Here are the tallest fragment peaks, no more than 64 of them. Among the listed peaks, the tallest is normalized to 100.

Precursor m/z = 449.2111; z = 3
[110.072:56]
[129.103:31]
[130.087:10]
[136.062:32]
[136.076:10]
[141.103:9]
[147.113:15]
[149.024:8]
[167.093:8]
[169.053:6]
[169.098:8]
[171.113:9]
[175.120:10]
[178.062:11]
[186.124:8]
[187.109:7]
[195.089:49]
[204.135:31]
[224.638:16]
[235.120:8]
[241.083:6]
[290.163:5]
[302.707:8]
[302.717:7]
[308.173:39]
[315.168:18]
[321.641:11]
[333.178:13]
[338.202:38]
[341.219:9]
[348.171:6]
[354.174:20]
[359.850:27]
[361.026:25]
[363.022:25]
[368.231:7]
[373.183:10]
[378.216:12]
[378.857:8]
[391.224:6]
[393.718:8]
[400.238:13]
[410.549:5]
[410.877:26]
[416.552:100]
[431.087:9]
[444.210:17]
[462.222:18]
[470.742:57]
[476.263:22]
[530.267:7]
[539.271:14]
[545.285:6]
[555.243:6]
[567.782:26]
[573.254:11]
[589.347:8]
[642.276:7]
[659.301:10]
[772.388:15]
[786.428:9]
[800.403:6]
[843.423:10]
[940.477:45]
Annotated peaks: {"147.113": "y1 +K", "204.135": "y2 +G", "333.178": "y3 +E", "167.093": "y3^2", "462.222": "y4 +E", "171.113": "b2 +LG", "308.173": "b3 +H", "476.263": "b5 +PA", "589.347": "b6 +L", "129.103": "y1-H2O", "130.087": "y1-NH3", "186.124": "y2-H2O", "187.109": "y2-NH3", "315.168": "y3-H2O", "444.210": "y4-H2O", "573.254": "y5-NH3", "659.301": "y6-H3PO4", "772.388": "y7-H3PO4", "843.423": "y8-H3PO4", "940.477": "y9-H3PO4", "470.742": "y9-H3PO4^2", "539.271": "y10-H3PO4^2", "567.782": "y11-H3PO4^2", "290.163": "b3-H2O", "786.428": "b8-H3PO4", "393.718": "b8-H3PO4^2", "416.552": "parent-H3PO4^3", "141.103": "internal PA-CO", "169.098": "internal PA", "195.089": "internal GH", "235.120": "internal HP", "110.072": "imm. H"}
Rank 1: LGHPALS(+79.97)QEEGK, secure
Chemical formula: C54H89N16O22P; Monoisotopic mass: 1344.6075 Da; Precursor error: +2.9 ppm; Matched intensity: 63%; Organism: Homo sapiens; Observed mass: 1344.611 Da; Order not shown by the fragments: L1-G2, P4-A5, S7-Q8

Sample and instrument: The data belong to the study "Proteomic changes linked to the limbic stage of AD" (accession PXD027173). Origin (species): Homo sapiens. Recorded for this sample: material: brain tissue, perirhinal cortex; clinical group: Alzheimer's disease (Braak stage III-IV); extract: Fe(III)-IMAC phosphopeptide enrichment. The proteins had been digested by trypsin. Note that the data were acquired on Q Exactive HF with HCD fragmentation.